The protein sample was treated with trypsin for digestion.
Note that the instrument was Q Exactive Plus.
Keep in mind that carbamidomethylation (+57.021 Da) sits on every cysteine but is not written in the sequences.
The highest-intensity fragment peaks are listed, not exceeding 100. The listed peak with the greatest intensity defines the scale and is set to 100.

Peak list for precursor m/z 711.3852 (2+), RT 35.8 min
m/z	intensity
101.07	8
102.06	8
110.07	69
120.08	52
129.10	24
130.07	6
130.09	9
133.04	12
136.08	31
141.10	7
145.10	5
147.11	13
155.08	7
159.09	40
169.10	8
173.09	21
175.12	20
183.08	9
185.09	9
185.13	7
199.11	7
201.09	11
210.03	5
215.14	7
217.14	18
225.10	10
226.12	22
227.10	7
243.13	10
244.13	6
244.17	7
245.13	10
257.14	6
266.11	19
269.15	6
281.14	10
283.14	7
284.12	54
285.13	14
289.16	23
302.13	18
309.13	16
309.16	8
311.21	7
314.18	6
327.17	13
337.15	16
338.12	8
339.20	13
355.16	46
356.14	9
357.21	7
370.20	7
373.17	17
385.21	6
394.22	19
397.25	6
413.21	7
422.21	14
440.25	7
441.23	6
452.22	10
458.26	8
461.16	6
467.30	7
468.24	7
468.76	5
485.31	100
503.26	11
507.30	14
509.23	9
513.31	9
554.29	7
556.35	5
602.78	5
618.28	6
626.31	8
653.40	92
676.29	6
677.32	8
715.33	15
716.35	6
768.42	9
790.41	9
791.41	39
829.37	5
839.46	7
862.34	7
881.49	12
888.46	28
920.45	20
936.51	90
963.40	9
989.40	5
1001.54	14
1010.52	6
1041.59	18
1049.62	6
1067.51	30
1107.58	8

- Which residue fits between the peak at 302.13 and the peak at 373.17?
  The difference is 71.04, which corresponds to alanine (A), residue mass 71.04.

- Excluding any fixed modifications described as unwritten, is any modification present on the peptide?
  No reportable modification.

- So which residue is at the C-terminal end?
  K = lysine.

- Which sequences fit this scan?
  #1 EATALPADPAPGALK, near certain, 99%

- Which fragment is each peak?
  147.11 is y1, 485.31 is y5, 556.35 is y6, 653.40 is y7, 768.42 is y8, 839.46 is y9, 936.51 is y10, 468.76 is y10++, 201.09 is b2, 302.13 is b3, 373.17 is b4, 129.10 is y1-H2O, 130.09 is y1-NH3, 183.08 is b2-H2O, 284.12 is b3-H2O, 355.16 is b4-H2O, 468.24 is b5-H2O, 102.06 is a1, 173.09 is a2, 226.12 is int(APG), 244.13 is int(ATA), 339.20 is int(PGAL), 357.21 is int(ATAL), 452.22 is int(PADPA)

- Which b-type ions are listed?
  b2, b3 and b4.

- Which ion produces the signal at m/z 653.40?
  Identity of m/z 653.40: y7 - the last 7 residues (PAPGALK), charge 1+.